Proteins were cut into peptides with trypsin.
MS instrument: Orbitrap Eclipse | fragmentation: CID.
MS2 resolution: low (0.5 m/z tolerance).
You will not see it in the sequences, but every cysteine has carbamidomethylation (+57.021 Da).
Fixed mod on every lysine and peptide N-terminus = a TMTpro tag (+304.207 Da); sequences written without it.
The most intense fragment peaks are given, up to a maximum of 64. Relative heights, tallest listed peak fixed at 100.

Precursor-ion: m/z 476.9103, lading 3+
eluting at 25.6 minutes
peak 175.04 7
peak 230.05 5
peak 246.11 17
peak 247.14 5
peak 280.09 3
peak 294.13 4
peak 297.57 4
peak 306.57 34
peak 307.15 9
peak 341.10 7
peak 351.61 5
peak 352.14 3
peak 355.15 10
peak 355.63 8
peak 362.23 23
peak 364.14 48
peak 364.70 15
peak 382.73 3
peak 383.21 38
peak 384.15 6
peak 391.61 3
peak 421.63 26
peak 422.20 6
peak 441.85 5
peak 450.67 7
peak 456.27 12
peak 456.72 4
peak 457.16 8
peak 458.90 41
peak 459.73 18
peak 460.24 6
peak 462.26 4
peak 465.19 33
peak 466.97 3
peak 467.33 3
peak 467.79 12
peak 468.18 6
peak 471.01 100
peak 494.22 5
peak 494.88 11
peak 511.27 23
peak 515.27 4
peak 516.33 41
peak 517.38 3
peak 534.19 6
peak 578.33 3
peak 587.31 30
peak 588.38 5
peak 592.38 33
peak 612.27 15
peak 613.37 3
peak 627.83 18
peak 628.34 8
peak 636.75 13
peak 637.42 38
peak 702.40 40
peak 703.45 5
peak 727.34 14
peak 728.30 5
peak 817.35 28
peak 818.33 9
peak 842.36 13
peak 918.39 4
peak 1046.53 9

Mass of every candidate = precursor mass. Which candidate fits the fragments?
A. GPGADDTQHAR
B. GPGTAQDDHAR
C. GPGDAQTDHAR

A fits best. Tally of matched b and y ions: 22 for A, 13 for B and 14 for C.

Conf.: 99%
Explained peaks:
175.04 y1
246.11 y2
306.57 y5++
351.61 b5++
355.15 y6-H2O++
362.23 b1
364.14 y6++
383.21 y3
384.15 y3 isotope
421.63 y7++
450.67 b7-H2O++
471.01 precursor-H2O+++
494.22 y4-NH3
511.27 y4
516.33 b3
517.38 b3 isotope
534.19 y10++
587.31 b4
588.38 b4 isotope
592.38 b9++
612.27 y5
613.37 y5 isotope
627.83 b10++
702.40 b5
703.45 b5 isotope
727.34 y6
728.30 y6 isotope
817.35 b6
818.33 b6 isotope
842.36 y7
918.39 b7
1046.53 b8